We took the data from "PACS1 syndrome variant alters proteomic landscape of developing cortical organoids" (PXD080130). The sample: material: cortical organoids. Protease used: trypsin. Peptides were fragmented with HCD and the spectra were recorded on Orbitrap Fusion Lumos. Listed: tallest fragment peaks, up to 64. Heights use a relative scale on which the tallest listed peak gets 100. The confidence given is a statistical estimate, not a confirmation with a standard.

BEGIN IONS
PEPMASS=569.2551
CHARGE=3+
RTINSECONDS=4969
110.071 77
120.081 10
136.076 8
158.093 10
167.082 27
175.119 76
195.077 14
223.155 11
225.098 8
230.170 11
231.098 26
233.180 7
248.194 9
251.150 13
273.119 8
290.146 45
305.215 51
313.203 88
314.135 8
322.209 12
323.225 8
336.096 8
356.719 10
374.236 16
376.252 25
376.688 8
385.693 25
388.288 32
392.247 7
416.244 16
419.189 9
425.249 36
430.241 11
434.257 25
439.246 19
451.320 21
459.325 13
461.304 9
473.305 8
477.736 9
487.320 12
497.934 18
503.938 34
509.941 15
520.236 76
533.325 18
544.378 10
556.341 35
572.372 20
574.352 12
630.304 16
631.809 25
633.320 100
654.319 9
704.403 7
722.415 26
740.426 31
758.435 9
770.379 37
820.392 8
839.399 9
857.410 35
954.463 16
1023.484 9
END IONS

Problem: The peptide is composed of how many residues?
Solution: It contains 11 residues.

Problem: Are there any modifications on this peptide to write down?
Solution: Yes. On the peptide: a TMTpro tag on the N-terminus, phosphorylation on S1 and phosphorylation on S3.

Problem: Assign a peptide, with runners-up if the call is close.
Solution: [TMTpro]-S[Phospho]LS[Phospho]PSHLTEDR (confidence 99%)

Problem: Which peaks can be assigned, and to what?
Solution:
ion	m/z
imm(H)	110.071
y1-NH3	158.093
y1	175.119
internal HL-CO	223.155
internal SH	225.098
internal TE	231.098
internal HL	251.150
y2-NH3	273.119
y2	290.146
cleaved tag	305.215
y6-H2O++	376.688
y6++	385.693
y3	419.189
y8++	477.736
b2-H3PO4	487.320
y4	520.236
y5	633.320
b3-H3PO4	654.319
y6	770.379
y7-H2O	839.399
y7	857.410
y8	954.463
y9-H3PO4	1023.484